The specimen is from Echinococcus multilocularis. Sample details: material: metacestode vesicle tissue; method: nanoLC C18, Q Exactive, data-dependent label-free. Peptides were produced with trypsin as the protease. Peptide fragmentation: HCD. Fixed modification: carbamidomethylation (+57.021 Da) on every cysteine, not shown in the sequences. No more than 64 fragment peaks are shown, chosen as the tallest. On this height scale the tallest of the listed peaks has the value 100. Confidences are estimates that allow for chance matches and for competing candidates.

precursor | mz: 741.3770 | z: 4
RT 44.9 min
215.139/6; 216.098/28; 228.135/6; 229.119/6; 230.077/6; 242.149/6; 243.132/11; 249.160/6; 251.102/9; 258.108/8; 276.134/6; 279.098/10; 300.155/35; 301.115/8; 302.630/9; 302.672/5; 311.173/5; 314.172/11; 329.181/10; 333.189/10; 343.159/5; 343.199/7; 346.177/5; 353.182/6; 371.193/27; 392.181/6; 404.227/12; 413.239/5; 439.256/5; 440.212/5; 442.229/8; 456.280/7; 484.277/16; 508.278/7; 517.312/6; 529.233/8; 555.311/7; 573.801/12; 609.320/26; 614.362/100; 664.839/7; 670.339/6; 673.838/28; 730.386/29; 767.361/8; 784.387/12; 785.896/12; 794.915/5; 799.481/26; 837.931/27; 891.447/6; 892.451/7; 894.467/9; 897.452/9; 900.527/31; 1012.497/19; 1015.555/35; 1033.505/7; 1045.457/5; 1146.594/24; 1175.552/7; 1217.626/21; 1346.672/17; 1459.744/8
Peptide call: LADALADNIDYLSQLEAMDTGKPLASAR (firm)
PTMs: none
Calculated monoisotopic mass: 2961.4754 Da
Intensity explained: 91%
Protein's organism: Echinococcus multilocularis
Interpreted peaks: {"y6": 614.362, "b3": 300.155, "y10": 1015.555, "y9": 900.527, "y14++": 730.386, "int. SQ": 216.098, "y13++": 673.838, "b4": 371.193, "y16++": 837.931, "y8": 799.481, "y12++": 609.320, "y11": 1146.594, "y12": 1217.626, "b10": 1012.497, "y13": 1346.672, "b5": 484.277, "y15-NH3++": 785.896, "y4": 404.227, "y11++": 573.801, "b8": 784.387, "int. LEA": 314.172, "int. LE": 243.132, "y3": 333.189, "int. LSQ": 329.181, "int. DY": 279.098, "y17++": 894.467, "b9": 897.452, "int. DY-CO": 251.102, "int. ADA": 258.108, "b8-NH3": 767.361, "y14": 1459.744, "int. ADN": 301.115, "int. QLEA": 442.229, "y19++": 1033.505, "y13-H2O++": 664.839, "b6": 555.311, "a5": 456.280, "b11": 1175.552, "a4": 343.199, "y10++": 508.278, "int. DN": 230.077, "int. QL": 242.149, "y5": 517.312, "int. LE-CO": 215.139, "b4-H2O": 353.182, "int. IDY": 392.181, "b7": 670.339, "int. ID": 229.119, "int. NI": 228.135, "int. LSQ-H2O": 311.173, "int. DNI": 343.159}